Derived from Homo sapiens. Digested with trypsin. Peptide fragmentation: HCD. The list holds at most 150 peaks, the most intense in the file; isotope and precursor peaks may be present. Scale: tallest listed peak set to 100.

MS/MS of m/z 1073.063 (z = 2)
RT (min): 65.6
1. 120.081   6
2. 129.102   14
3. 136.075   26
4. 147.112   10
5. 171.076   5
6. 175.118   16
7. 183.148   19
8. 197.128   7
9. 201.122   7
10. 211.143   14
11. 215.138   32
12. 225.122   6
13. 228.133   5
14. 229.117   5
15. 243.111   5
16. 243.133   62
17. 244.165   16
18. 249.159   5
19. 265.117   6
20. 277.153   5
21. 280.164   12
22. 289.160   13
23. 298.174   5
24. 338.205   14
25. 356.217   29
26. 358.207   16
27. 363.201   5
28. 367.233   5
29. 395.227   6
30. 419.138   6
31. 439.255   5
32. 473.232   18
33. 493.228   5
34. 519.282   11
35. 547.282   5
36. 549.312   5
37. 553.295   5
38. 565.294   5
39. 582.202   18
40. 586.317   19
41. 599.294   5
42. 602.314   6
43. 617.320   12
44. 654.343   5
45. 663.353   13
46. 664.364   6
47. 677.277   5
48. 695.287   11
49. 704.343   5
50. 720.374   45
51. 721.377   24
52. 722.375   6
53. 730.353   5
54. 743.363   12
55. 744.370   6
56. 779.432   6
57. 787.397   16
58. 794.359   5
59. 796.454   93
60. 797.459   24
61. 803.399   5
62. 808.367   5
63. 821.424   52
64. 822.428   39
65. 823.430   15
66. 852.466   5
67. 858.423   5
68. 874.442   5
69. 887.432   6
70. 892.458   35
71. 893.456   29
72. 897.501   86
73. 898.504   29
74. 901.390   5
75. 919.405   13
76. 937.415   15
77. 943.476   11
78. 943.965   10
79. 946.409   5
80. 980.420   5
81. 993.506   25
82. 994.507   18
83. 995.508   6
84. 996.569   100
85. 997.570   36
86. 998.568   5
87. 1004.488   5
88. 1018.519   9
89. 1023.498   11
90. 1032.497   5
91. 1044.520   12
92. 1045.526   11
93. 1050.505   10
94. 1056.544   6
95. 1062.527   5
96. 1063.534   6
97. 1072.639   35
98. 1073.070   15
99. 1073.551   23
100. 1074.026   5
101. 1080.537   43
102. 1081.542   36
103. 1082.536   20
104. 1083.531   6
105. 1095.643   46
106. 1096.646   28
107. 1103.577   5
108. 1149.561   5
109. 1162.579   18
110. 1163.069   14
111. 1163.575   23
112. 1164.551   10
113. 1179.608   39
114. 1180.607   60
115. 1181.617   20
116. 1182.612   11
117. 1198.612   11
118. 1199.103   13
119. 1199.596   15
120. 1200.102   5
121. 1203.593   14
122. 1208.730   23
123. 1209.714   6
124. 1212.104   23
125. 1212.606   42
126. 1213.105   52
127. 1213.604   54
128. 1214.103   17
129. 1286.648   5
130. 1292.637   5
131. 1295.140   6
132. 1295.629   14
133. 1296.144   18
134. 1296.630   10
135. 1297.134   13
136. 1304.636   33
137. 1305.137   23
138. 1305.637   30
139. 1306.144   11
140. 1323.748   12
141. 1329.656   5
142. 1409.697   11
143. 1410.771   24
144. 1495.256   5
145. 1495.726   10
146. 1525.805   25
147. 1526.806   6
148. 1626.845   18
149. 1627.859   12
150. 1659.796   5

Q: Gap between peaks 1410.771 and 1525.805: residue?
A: Subtraction gives 115.034, which matches the residue mass of aspartate (D) (115.027).

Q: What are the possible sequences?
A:
- ELIYTDSDLVVTPIIDNPK, probability 99%

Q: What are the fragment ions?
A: 147.112 = y1; 244.165 = y2; 358.207 = y3; 473.232 = y4; 586.317 = y5; 796.454 = y7; 897.501 = y8; 996.569 = y9; 1095.643 = y10; 1208.730 = y11; 1323.748 = y12; 1410.771 = y13; 1525.805 = y14; 1626.845 = y15; 243.133 = b2; 356.217 = b3; 519.282 = b4; 937.415 = b8; 1050.505 = b9; 1149.561 = b10; 129.102 = y1-H2O; 779.432 = y7-NH3; 225.122 = b2-H2O; 338.205 = b3-H2O; 602.314 = b5-H2O; 919.405 = b8-H2O; 215.138 = a2; 1073.070 = parent++; 183.148 = int PI-CO; 201.122 = int VT; 211.143 = int PI; 229.117 = int DL; 249.159 = int IY-CO; 265.117 = int YT; 277.153 = int IY; 280.164 = int VTP-H2O; 298.174 = int VTP; 419.138 = int TDSD; 439.255 = int PIID; 493.228 = int IYTD; 553.295 = int PIIDN; 136.075 = imm(Y); 797.459 = y7 M+1; 898.504 = y8 M+1; 997.570 = y9 M+1; 998.568 = y9 M+2; 1096.646 = y10 M+1; 1526.806 = y14 M+1; 1627.859 = y15 M+1